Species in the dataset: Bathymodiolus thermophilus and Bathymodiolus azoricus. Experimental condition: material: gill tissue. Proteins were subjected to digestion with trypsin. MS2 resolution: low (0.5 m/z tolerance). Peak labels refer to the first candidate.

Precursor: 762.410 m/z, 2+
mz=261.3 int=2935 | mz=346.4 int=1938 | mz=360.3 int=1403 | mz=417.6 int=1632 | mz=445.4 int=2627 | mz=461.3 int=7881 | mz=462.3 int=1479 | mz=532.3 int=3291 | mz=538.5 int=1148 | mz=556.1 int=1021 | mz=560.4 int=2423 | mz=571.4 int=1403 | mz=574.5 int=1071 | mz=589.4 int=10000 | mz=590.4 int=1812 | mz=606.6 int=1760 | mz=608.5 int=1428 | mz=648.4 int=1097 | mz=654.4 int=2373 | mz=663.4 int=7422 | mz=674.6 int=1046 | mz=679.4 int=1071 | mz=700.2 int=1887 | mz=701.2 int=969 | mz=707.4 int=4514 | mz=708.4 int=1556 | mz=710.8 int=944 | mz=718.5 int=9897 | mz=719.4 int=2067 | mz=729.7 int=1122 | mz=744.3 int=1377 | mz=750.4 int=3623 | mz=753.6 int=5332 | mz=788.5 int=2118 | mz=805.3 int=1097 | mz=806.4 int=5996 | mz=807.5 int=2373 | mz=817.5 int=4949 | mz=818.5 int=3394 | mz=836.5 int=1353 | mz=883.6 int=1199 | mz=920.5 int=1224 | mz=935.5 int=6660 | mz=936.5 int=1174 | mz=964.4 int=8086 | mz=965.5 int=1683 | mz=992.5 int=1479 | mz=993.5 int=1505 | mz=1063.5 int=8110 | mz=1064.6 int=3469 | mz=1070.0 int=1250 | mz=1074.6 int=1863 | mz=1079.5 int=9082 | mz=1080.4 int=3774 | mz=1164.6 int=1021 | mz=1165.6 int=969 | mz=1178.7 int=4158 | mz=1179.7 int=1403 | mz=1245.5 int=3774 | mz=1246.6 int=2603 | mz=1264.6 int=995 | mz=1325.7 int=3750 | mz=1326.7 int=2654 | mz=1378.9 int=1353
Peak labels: y2+ +NK at 261.3, y3+ +V at 360.3, y4+ +T at 461.3, y5+ +A at 532.3, y6+ +G at 589.4, y7+ +E at 718.5, y8+ +V at 817.5, y9+ +F at 964.4, y10+ +D at 1079.5, y11+ +V at 1178.7, y12+ +F at 1325.7, y12++ at 663.4, b3+ +VVF at 346.4, b4+ +V at 445.4, b5+ +D at 560.4, b6+ +F at 707.4, b7+ +V at 806.4, b8+ +E at 935.5, b9+ +G at 992.5, b10+ +A at 1063.5, b11+ +T at 1164.6, y6-H2O+ at 571.4, b7-H2O+ at 788.5, a6+ at 679.4, p-H2O++ at 753.6, y4+ isotope at 462.3, y6+ isotope at 590.4, b6+ isotope at 708.4, y7+ isotope at 719.4, b7+ isotope at 807.5, b8+ isotope at 936.5, y9+ isotope at 965.5, b10+ isotope at 1064.6, y10+ isotope at 1080.4, y11+ isotope at 1179.7, y12+ isotope at 1326.7
Match: VVFVDFVEGATVNK
Conf.: 0.99
Could also be: none
Molecular formula: C71H110N16O21
Theoretical neutral mass: 1522.8031 Da
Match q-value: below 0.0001
Neutral mass: 1522.805 Da
Order not shown by the fragments: N13-K14